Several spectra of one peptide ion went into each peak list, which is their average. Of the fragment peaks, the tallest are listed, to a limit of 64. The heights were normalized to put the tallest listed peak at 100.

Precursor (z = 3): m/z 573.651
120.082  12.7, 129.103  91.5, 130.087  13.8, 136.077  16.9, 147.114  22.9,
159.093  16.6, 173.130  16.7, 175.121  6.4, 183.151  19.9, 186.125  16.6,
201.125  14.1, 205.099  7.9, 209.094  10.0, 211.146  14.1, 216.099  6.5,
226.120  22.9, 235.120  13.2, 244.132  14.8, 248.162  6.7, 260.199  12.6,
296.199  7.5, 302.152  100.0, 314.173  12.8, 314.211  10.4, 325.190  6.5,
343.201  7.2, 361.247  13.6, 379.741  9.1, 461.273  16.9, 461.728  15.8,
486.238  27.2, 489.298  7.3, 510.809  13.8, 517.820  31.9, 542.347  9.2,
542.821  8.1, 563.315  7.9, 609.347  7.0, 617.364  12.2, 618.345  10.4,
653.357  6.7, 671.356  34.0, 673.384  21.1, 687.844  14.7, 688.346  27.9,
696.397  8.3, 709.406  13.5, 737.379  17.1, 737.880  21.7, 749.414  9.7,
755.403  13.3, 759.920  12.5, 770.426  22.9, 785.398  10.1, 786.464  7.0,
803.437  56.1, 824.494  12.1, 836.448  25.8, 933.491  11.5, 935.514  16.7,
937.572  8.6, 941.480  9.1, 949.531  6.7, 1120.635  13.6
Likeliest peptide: ISGRKPFYVGKPSPW
Match probability: 99%
Alternatives: none found
Elemental formula: C83H123N21O19; Explained intensity: 38%; Bond coverage: 10 of 14; Taxon: Escherichia coli; Order not fixed by the main ion series: G3-R4, P6-F7, G10-K11, P12-S13
Peak identities: 120.082 = imm. F, 136.077 = imm. Y, 159.093 = imm. W, 173.130 = a2+, 201.125 = b2+, 205.099 = y1+, 302.152 = y2+, 486.238 = y4+, 542.347 = b5+, 617.364 = b11++, 653.357 = y11++, 671.356 = y6+, 709.406 = b13++, 749.414 = b14-NH3++, 759.920 = y13++, 770.426 = y7+, 786.464 = b7+, 803.437 = y14++, 933.491 = y8+, 949.531 = b8+

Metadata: The sample originates from Escherichia coli. The fragments were produced by HCD.